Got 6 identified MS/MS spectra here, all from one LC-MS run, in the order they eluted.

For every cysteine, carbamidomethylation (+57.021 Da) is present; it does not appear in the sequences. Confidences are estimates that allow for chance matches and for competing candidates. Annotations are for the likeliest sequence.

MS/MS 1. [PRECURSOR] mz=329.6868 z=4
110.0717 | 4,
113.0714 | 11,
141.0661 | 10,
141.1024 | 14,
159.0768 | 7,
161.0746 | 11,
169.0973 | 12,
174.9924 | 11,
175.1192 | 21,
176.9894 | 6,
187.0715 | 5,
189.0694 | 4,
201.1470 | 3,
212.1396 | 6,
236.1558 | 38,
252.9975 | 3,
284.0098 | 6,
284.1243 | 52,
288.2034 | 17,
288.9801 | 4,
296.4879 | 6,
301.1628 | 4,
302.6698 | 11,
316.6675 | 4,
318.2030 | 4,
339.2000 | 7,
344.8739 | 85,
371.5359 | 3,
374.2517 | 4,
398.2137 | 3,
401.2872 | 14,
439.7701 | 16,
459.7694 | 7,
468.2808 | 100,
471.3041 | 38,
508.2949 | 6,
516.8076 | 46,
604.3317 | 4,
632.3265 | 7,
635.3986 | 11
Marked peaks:
110.0717 immonium H
141.1024 a(2)
159.0768 internal AD-CO
169.0973 b(2)
175.1192 y(1)
187.0715 internal AD
201.1470 y(3)++
284.1243 b(3)
288.2034 y(2)
301.1628 internal GSR
318.2030 y(5)++
344.8739 y(9)+++
398.2137 internal PGSR
401.2872 y(3)
439.7701 y(7)++
459.7694 y(8)-NH3++
468.2808 y(8)++
508.2949 y(9)-NH3++
516.8076 y(9)++
632.3265 internal PGSRPH
635.3986 y(5)
Sequence: PADPGSRPHLIR
Reliability: near certain
Matched intensity: 70% | From protein: Myelin basic protein (MBP, P02686) | Order not fixed by the main ion series: P1-A2, S6-R7, P8-H9

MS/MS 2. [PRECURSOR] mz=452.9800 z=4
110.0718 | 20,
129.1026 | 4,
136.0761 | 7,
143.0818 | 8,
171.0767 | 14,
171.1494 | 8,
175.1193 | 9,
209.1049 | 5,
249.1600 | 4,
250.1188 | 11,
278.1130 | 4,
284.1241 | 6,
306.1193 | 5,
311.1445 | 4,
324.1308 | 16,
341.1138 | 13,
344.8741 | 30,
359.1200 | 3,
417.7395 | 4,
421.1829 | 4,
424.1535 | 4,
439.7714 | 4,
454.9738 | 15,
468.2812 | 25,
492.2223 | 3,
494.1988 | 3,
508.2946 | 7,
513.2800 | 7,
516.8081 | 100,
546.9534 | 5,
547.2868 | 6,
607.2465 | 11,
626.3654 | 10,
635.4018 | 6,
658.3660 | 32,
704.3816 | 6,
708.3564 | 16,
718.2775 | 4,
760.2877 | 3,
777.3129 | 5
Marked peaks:
110.0718 immonium H
143.0818 a(1)
171.0767 b(1)
175.1193 y(1)
209.1049 internal AH
284.1241 internal PAD
324.1308 internal DAH
344.8741 y(9)+++
421.1829 internal DAHP
439.7714 y(7)++
468.2812 y(8)++
494.1988 b(4)
508.2946 y(9)-NH3++
516.8081 y(9)++
546.9534 y(15)+++
547.2868 y(15)+++ isotope
635.4018 y(5)
658.3660 y(12)++
760.2877 b(7)-NH3
777.3129 b(7)
Sequence: [Acetyl]-QDAHPADPGSRPHLIR
Reliability: very likely
Matched intensity: 68% | From protein: Myelin basic protein (MBP, P02686) | Order not fixed by the main ion series: D2-H4, P5-D7, S10-R11, P12-I15

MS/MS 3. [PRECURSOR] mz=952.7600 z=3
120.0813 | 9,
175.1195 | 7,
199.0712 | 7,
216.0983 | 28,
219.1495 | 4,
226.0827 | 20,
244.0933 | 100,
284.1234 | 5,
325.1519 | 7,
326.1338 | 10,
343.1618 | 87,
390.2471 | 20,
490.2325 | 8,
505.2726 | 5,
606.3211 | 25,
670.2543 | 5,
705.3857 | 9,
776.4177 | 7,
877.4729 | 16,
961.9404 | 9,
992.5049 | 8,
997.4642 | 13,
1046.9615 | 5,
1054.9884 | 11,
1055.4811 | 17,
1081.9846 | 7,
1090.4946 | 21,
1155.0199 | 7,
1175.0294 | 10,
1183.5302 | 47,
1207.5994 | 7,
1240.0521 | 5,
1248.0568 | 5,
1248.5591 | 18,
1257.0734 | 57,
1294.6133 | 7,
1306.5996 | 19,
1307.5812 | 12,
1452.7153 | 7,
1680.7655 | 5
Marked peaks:
120.0813 immonium F
175.1195 y(1)
216.0983 a(2)
226.0827 b(2)-H2O
244.0933 b(2)
325.1519 b(3)-H2O
326.1338 b(3)-NH3
343.1618 b(3)
390.2471 y(3)
490.2325 b(4)
505.2726 y(4)
606.3211 y(5)
705.3857 y(6)
776.4177 y(7)
877.4729 y(8)
961.9404 y(18)++
992.5049 y(9)
997.4642 y(19)++
1054.9884 y(20)++
1055.4811 y(20)++ isotope
1081.9846 y(21)-NH3++
1090.4946 y(21)++
1155.0199 y(22)++
1175.0294 y(23)-NH3++
1183.5302 y(23)++
1207.5994 y(11)
1248.0568 y(24)-H2O++
1248.5591 y(24)-NH3++
1257.0734 y(24)++
1294.6133 y(12)
1306.5996 y(25)++
1452.7153 y(14)
1680.7655 y(16)
Sequence: NEVFGEADANQNNGTSSQDTAVTDSKR selected as M+1
Reliability: very likely
Matched intensity: 94% | From protein: Myelin basic protein (MBP, P02686) | Order not fixed by the main ion series: N1-E2, N10-Q11, G14-T15, S17-Q18, S25-K26

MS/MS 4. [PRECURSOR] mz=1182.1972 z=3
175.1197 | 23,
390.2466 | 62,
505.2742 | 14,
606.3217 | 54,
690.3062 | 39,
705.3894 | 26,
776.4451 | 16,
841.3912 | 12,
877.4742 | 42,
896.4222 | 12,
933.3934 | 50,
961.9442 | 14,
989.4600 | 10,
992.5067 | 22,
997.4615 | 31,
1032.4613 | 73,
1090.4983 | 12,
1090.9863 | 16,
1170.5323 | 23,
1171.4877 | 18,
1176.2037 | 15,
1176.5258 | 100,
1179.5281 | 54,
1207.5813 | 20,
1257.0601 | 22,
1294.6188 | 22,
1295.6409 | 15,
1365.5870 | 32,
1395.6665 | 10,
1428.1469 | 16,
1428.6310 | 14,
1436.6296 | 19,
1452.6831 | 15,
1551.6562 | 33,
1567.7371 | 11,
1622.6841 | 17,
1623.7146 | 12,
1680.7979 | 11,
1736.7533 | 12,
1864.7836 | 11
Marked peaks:
175.1197 y(1)
390.2466 y(3)
505.2742 y(4)
606.3217 y(5)
690.3062 b(6)
705.3894 y(6)
877.4742 y(8)
896.4222 y(17)-NH3++
933.3934 b(8)
961.9442 y(18)++
992.5067 y(9)
997.4615 y(19)++
1032.4613 b(9)
1090.4983 y(21)++
1176.2037 precursor-H2O+++
1176.5258 precursor-NH3+++
1179.5281 b(10)
1207.5813 y(11)
1257.0601 y(24)++
1294.6188 y(12)
1365.5870 b(12)
1395.6665 y(13)
1428.1469 y(27)++
1436.6296 b(13)
1452.6831 y(14)
1551.6562 b(14)
1622.6841 b(15)
1680.7979 y(16)
1736.7533 b(16)
1864.7836 b(17)
Sequence: RTTSEDNEVFGEADANQNNGTSSQDTAVTDSKR
Reliability: near certain
Matched intensity: 86% | From protein: Myelin basic protein (MBP, P02686) | Order not fixed by the main ion series: R1-D6, N7-E8, G11-E12, S23-Q24, T26-A27, S31-K32

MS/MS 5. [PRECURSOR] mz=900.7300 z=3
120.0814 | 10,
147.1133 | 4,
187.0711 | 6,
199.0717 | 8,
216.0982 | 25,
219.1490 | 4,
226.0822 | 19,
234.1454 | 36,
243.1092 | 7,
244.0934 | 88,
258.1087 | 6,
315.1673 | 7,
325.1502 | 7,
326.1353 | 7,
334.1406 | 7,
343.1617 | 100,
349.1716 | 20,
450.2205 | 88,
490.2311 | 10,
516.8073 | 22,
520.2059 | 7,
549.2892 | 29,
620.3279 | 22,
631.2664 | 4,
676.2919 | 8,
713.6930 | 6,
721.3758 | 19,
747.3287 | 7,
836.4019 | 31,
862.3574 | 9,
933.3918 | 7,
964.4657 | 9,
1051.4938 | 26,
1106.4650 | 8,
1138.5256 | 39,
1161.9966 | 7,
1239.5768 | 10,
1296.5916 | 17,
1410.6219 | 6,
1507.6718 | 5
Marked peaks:
120.0814 immonium F
147.1133 y(1)
187.0711 internal GE
216.0982 a(2)
226.0822 b(2)-H2O
234.1454 y(2)
243.1092 internal NQ
244.0934 b(2)
258.1087 internal GEA
315.1673 a(3)
325.1502 b(3)-H2O
326.1353 b(3)-NH3
334.1406 internal FGE
343.1617 b(3)
349.1716 y(3)
450.2205 y(4)
490.2311 b(4)
549.2892 y(5)
620.3279 y(6)
676.2919 b(6)
721.3758 y(7)
747.3287 b(7)
836.4019 y(8)
862.3574 b(8)
933.3918 b(9)
964.4657 y(9)
1051.4938 y(10)
1138.5256 y(11)
1239.5768 y(12)
1296.5916 y(13)
1410.6219 y(14)
1507.6718 y(15)-NH3
Sequence: NEVFGEADANQNNGTSSQDTAVTDSK selected as M+1
Reliability: very likely
Matched intensity: 91% | From protein: Myelin basic protein (MBP, P02686) | Order not fixed by the main ion series: N1-E2, G5-E6, N10-N12

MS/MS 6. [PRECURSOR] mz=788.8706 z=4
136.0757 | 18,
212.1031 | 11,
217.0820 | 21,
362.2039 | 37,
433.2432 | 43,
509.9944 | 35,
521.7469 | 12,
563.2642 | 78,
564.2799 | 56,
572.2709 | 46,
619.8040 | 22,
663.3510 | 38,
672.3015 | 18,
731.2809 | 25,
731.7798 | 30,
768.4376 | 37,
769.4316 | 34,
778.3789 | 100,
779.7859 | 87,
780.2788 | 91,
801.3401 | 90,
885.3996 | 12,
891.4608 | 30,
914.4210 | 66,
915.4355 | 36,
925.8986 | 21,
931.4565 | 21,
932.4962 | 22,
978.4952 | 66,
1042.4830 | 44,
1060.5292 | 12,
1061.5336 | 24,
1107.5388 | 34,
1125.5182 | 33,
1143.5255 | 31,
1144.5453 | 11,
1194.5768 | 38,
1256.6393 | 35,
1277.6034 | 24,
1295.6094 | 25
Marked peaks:
217.0820 internal SE
362.2039 y(3)
433.2432 y(4)
521.7469 b(9)++
563.2642 b(10)-H2O++
564.2799 y(5)
572.2709 b(10)++
619.8040 b(11)-H2O++
663.3510 y(6)
672.3015 b(6)
778.3789 y(7)
801.3401 b(7)
885.3996 b(16)-NH3++
891.4608 y(8)
914.4210 b(8)
978.4952 y(9)
1042.4830 b(9)
1107.5388 y(10)
1125.5182 b(10)-H2O
1143.5255 b(10)
1194.5768 y(11)
1277.6034 y(12)-H2O
1295.6094 y(12)
Sequence: RPSESDELQTIQEDSAATSESLDVMASQK
Reliability: near certain
Matched intensity: 64% | From protein: Myelin basic protein (MBP, P02686) | Order not fixed by the main ion series: R1-D6, I11-A17, S27-K29

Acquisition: Material from Homo sapiens was analysed. Fragmentation mode: HCD.